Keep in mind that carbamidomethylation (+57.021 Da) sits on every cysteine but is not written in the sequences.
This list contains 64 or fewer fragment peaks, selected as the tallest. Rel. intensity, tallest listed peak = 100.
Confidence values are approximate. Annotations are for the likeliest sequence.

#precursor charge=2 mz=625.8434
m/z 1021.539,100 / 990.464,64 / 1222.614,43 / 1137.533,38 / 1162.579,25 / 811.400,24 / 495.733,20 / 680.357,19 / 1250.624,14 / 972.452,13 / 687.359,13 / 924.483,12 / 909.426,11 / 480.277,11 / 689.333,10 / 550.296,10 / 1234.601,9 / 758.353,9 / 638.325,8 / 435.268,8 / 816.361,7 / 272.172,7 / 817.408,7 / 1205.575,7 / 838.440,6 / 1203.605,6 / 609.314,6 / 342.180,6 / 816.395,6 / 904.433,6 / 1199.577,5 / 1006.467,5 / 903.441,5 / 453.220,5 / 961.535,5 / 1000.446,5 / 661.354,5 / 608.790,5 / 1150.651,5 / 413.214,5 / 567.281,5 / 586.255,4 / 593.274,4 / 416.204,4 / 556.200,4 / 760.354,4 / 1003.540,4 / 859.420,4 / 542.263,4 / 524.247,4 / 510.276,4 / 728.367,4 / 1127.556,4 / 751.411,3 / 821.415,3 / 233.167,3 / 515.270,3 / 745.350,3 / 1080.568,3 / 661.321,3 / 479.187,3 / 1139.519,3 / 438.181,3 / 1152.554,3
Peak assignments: 480.28 (y4), 609.31 (y5), 680.36 (y6), 811.40 (y7), 924.48 (y8), 1021.54 (y9), 1003.54 (y9-H2O), 342.18 (internal-PLM), 542.26 (internal-PLMAE), 689.33 (internal-PLMAEF)
Match: TKPLMAEFSVK
Est. probability: 0.99
Mods: none; Molecular formula: C57H95N13O16S; Mass error: -1.4 ppm; Cleavages seen: 6 of 10; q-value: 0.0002

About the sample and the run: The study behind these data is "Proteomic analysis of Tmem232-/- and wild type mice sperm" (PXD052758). The sample is from Mus musculus. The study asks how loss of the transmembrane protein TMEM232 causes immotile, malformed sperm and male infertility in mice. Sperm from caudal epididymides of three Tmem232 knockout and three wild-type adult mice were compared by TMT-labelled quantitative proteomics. The protein sample was treated with trypsin for digestion. Spectra were acquired on timsTOF Pro. The software merged each recognised isotope cluster into one peak at charge 1.